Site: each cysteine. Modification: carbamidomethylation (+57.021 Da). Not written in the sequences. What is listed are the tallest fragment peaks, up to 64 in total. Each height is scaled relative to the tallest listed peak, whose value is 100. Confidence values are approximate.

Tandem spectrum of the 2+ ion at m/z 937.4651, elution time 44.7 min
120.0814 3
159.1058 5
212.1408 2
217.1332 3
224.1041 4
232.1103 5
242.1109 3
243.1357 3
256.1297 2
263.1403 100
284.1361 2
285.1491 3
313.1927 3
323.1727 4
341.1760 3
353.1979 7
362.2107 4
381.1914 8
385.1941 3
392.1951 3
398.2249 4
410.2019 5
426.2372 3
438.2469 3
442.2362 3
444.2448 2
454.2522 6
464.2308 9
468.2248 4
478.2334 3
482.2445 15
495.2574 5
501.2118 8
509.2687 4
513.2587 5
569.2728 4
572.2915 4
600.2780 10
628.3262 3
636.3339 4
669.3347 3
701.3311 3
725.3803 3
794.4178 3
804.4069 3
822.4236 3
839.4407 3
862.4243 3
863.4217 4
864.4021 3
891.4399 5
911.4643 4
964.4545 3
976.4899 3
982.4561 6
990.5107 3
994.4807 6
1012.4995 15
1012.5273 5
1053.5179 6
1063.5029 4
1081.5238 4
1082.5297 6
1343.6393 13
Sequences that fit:
1. SVGSLSPPWTPGSVCVPF, probability 0.90
Chemical formula: C86H128N20O25S
Error: +4.1 ppm
Share of listed intensity explained: 53%
Cleavages seen: 8 of 17
Measured neutral mass: 1872.916 Da
Termini: one end was not made by the enzyme
Residues the ladder does not order: S1-L5, P11-C15, P17-F18
Explained peaks: 120.0814 (Imm-F), 224.1041 (int PGS-H2O), 242.1109 (int PGS), 256.1297 (int TPG), 263.1403 (y2), 362.2107 (y3), 381.1914 (int PPW), 426.2372 (b5-H2O), 444.2448 (b5), 468.2248 (int SPPW), 501.2118 (int PGSVC), 513.2587 (b6-H2O), 600.2780 (int PGSVCV), 628.3262 (b7), 725.3803 (b8), 862.4243 (y8), 911.4643 (b9), 994.4807 (b10-H2O), 1012.4995 (b10), 1343.6393 (y12)

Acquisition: Origin (species): Schistosoma haematobium. First in-depth proteomic characterisation of Schistosoma haematobium extracts that interact with the host: adult excretory/secretory products, adult tegument, egg excretory/secretory products and soluble egg antigens. Adult ES, tegument and egg ES were fractionated by OFFGEL electrophoresis into 24 fractions per replicate, while soluble egg antigen samples were digested in solution; numbers of replicates differ between extracts. Sample conditions: run type: fraction series; strain: Egyptian strain; extract: OFFGEL fraction, trypsin digest; fraction: 7. The sample was digested using trypsin. Spectrometer: TripleTOF 5600.